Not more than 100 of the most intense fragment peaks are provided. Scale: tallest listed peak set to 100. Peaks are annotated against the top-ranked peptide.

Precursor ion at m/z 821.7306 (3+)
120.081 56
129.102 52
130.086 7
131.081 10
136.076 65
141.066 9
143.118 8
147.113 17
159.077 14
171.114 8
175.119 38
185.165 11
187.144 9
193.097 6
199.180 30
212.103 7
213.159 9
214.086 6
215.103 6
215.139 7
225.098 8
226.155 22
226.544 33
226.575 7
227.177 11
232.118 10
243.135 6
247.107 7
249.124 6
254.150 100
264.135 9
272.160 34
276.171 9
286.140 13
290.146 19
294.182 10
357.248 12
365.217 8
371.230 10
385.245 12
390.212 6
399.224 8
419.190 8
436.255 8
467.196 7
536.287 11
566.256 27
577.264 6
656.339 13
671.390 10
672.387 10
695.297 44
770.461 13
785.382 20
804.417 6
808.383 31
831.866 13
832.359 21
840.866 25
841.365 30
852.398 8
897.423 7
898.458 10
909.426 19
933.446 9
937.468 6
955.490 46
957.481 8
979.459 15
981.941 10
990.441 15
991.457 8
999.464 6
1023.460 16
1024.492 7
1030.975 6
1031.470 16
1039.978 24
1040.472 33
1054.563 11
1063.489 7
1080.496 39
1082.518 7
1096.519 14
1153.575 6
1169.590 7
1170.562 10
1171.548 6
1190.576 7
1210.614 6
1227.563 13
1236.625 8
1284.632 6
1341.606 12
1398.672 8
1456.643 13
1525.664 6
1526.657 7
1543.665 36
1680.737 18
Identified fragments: 175.119 -> y(1)+ +R; 290.146 -> y(2)+ +D; 419.190 -> y(3)+ +E; 566.256 -> y(4)+ +F; 695.297 -> y(5)+ +E; 808.383 -> y(6)+ +L; 909.426 -> y(7)+ +T; 1023.460 -> y(8)+ +N; 1080.496 -> y(9)+ +G; 1227.563 -> y(10)+ +F; 1341.606 -> y(11)+ +N; 1456.643 -> y(12)+ +D; 1543.665 -> y(13)+ +S; 1680.737 -> y(14)+ +H; 840.866 -> y(14)++; 990.441 -> y(17)++ +DAI; 1039.978 -> y(18)++ +V; 1096.519 -> y(19)++ +I; 159.077 -> b(2)+ +GT; 272.160 -> b(3)+ +L; 385.245 -> b(4)+ +I; 1236.625 -> b(12)+; 1525.664 -> y(13)-H2O+; 1526.657 -> y(13)-NH3+; 831.866 -> y(14)-H2O++; 832.359 -> y(14)-NH3++; 981.941 -> y(17)-NH3++; 1030.975 -> y(18)-H2O++; 1031.470 -> y(18)-NH3++; 141.066 -> b(2)-H2O+; 254.150 -> b(3)-H2O+; 131.081 -> a(2)+; 357.248 -> a(4)+; 185.165 -> int. IV-CO; 187.144 -> int. TL-CO; 199.180 -> int. LI-CO; 213.159 -> int. IV; 215.103 -> int. VD; 215.139 -> int. TL; 225.098 -> int. HS; 227.177 -> int. LI; 243.135 -> int. LE; 286.140 -> int. VDA; 399.224 -> int. IVDA; 120.081 -> imm F; 841.365 -> y(14)++ isotope; 1040.472 -> y(18)++ isotope
Best hit: GTLIVDAIHSDNFGNTLEFEDR
Certainty: confident, 99%
Modifications: none
Calculated mass: 2462.1714 Da
Intensity explained: 60%
Backbone bonds with an ion: 18 of 21
From protein: histidine kinase (Ferpe_1800, H9UEB0)
Protein positions: 64-85
Organism: Fervidobacterium pennivorans
Measured neutral mass: 2462.170 Da

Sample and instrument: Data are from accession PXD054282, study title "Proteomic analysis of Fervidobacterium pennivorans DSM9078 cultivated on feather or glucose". The sample is from Fervidobacterium pennivorans DSM 9078. Sample details: strain: DSM 9078; genome: CP003260. Peptides were generated by digestion with trypsin. MS used: Orbitrap Exploris 480.